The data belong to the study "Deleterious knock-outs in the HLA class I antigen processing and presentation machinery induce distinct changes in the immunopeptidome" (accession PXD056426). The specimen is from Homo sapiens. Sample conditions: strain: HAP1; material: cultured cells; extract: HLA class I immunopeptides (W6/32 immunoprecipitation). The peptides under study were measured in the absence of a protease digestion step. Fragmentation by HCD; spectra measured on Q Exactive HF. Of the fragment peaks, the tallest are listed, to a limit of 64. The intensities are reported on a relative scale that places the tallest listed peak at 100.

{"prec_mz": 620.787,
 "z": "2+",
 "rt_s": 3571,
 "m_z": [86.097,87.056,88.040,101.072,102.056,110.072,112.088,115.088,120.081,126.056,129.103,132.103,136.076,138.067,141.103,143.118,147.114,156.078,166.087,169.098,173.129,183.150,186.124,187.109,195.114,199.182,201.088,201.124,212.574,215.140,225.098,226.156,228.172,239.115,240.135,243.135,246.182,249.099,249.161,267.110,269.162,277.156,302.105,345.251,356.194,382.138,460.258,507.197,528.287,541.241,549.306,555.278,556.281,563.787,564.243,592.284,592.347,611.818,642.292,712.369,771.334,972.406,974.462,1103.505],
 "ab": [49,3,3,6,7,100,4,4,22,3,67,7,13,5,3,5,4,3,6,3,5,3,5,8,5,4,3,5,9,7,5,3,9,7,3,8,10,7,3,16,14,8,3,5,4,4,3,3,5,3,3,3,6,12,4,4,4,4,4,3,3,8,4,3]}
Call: HEDFLENSHL
Match probability: 99%
Formula: C54H77N15O19
Calculated mass: 1239.5520 Da
Bond coverage: 9 of 9
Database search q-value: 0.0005
From protein: F-box only protein 36 (FBXO36, Q8NEA4)
Protein positions: 58-67
Taxon: Homo sapiens
Measured neutral mass: 1239.559 Da
Fragment annotation:
* 110.07 = immonium H
* 86.10 = immonium L/I
* 120.08 = immonium F
* 267.11 = b2+
* 269.16 = y2+
* 243.14 = internal LE
* 972.41 = b8+
* 249.10 = b2-H2O+
* 102.06 = immonium E
* 132.10 = y1+
* 239.12 = a2+
* 215.14 = internal LE-CO
* 225.10 = internal SH
* 382.14 = b3+
* 974.46 = y8+
* 356.19 = y3+
* 642.29 = b5+
* 87.06 = immonium N
* 771.33 = b6+
* 712.37 = y6+
* 1103.51 = y9+
* 88.04 = immonium D